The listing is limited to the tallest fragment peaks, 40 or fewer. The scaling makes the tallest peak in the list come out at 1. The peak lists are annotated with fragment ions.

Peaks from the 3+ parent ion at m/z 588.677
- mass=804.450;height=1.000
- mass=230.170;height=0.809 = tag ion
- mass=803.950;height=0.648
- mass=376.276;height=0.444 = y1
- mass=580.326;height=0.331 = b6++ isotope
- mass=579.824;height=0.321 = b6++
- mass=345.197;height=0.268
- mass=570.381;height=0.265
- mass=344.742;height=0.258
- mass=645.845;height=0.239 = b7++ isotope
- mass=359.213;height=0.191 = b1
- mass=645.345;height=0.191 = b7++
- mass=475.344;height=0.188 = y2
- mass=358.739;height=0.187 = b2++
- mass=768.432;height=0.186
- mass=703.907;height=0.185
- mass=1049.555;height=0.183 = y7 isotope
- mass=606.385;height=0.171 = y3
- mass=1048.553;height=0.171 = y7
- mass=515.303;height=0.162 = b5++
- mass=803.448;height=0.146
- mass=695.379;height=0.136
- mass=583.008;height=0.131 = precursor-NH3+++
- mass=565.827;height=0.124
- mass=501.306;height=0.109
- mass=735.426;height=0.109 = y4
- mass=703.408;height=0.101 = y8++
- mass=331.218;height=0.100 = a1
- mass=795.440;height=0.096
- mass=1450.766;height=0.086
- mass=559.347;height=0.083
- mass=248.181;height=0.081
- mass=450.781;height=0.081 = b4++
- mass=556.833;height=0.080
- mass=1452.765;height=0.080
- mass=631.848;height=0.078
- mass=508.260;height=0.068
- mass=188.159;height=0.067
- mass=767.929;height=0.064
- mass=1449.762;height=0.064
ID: [TMT6plex]-EK[TMT6plex]PSEEMVK[TMT6plex], 99%
Elemental formula: C69[13C]12H137N14[15N]3O23S; Theoretical neutral mass: 1763.0108 Da; Share of listed intensity explained: 50%; Order not shown by the fragments: P3-S4

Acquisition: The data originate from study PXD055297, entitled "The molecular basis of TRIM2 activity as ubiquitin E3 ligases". Species listed for the study: Homo sapiens and Mus musculus. Recorded for this sample: method: TMT isobaric labelling, high pH reversed-phase fractionation, nanoLC-MS/MS DDA; fraction: fraction 10. Cleavage enzyme: trypsin. The peptide ions were fragmented by HCD.